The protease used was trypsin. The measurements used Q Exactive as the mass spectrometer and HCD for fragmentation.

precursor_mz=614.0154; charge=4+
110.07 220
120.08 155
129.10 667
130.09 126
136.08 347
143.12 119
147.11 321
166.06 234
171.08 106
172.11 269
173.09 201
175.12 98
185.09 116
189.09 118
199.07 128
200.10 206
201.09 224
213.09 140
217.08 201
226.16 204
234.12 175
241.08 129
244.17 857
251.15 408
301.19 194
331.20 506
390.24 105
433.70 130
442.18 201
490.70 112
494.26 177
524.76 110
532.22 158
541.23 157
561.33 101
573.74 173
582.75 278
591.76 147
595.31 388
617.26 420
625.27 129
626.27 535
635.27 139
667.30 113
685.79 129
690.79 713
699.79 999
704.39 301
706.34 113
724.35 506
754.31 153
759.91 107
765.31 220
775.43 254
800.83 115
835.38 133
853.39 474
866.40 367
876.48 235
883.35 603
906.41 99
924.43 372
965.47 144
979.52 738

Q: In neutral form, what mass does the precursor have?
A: 2452.032 Da; that is (m/z − 1.00728) times 4.

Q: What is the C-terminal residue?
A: Lysine (K).

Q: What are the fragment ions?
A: 147.11 is y1 +K | 244.17 is y2 +P | 331.20 is y3 +S | 494.26 is y4 +Y | 595.31 is y5 +T | 724.35 is y6 +E | 853.39 is y7 +E | 924.43 is y8 +A | 625.27 is b5 | 754.31 is b6 +E | 883.35 is b7 +E | 442.18 is b7++ | 490.70 is b8++ +P | 541.23 is b9++ +T | 591.76 is b10++ +T | 635.27 is b11++ +S | 699.79 is b12++ +E | 765.31 is b13++ +M | 800.83 is b14++ +A | 129.10 is y1-H2O | 130.09 is y1-NH3 | 226.16 is y2-H2O | 706.34 is y6-H2O | 835.38 is y7-H2O | 532.22 is b9-H2O++ | 582.75 is b10-H2O++ | 626.27 is b11-H2O++ | 690.79 is b12-H2O++ | 171.08 is TS-H2O internal | 173.09 is AE-CO internal | 185.09 is SP internal | 189.09 is TS internal | 199.07 is SE-H2O internal | 201.09 is AE internal | 217.08 is SE internal | 110.07 is imm H | 136.08 is imm Y

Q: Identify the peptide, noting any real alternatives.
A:
1. DSREHEEPTTSEMAEETYSPK (0.99)

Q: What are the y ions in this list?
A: y1, y2, y3, y4, y5, y6, y7 and y8.

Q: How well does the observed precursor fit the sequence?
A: Theoretical m/z = 614.0157, thus error = -0.5 ppm.

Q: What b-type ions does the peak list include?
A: b5, b6, b7, b8, b9, b10, b11, b12, b13 and b14.